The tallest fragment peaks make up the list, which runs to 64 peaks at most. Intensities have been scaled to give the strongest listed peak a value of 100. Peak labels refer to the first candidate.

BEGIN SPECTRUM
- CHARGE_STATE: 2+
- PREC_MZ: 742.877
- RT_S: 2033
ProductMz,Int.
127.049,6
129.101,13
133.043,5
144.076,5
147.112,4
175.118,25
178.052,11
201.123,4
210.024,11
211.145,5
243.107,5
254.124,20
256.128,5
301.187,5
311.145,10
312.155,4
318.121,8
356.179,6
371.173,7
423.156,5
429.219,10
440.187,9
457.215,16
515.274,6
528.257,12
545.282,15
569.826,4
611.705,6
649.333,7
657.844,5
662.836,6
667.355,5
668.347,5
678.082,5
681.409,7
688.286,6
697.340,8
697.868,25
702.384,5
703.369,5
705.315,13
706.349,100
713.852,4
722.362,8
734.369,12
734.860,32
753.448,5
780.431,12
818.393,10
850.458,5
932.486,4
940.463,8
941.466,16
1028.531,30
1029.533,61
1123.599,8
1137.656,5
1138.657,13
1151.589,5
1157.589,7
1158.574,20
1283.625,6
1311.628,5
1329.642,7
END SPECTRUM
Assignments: 1028.531 (y8), 175.118 (y1), 457.215 (b3), 545.282 (y4), 705.315 (y5), 528.257 (y4-17), 734.369 (precursor-17^2+), 780.431 (b6), 818.393 (y6), 311.145 (b2-17), 429.219 (a3), 440.187 (b3-17), 318.121 (y2-17), 940.463 (b7), 1157.589 (y9), 649.333 (b5-18), 371.173 (IC[Carbamidomethyl]P internal), 688.286 (y5-17), 133.043 (imm C(cam)), 144.076 (a1), 667.355 (b5)
Hits: {"[Carbamidomethyl]-NREPLIC[Carbamidomethyl]PLC[Carbamidomethyl]R": "70%", "anything else": "30%"}
Neutral mass: 1483.739 Da

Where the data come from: Organism(s): Mus musculus. Experimental condition: material: keratinocytes; genotype: Cre-inducible TurboID-MAP3K1 transgenic. Proteins were proteolysed with trypsin. Which instrument and fragmentation? Orbitrap Eclipse and HCD.